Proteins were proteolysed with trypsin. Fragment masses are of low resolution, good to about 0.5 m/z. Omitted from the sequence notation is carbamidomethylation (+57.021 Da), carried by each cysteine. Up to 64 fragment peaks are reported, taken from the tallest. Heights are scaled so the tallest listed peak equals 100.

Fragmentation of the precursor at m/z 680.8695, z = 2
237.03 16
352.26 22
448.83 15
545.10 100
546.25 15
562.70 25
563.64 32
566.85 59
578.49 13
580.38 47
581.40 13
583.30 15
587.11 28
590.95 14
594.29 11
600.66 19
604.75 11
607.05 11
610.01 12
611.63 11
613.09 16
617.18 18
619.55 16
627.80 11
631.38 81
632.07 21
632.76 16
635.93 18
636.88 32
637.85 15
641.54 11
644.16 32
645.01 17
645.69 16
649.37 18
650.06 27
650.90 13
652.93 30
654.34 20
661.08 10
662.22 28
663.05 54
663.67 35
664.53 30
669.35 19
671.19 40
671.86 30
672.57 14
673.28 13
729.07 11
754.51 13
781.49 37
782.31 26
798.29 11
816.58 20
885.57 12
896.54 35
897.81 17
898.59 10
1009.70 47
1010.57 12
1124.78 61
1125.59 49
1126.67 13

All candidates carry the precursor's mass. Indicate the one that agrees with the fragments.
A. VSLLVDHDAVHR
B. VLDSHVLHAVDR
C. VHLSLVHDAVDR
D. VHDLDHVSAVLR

Option D, VHDLDHVSAVLR. Per candidate, the matched b and y ions number 3 for A, 3 for B, 6 for C and 14 for D.

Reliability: 0.99
Peak annotations:
352.26 b3
448.83 y8^2
580.38 b5
581.40 b5+i
631.38 y11^2
671.86 prec-H2O^2
781.49 y7
816.58 b7
885.57 b8-H2O
896.54 y8
1009.70 y9
1010.57 y9+i
1124.78 y10
1125.59 y10+i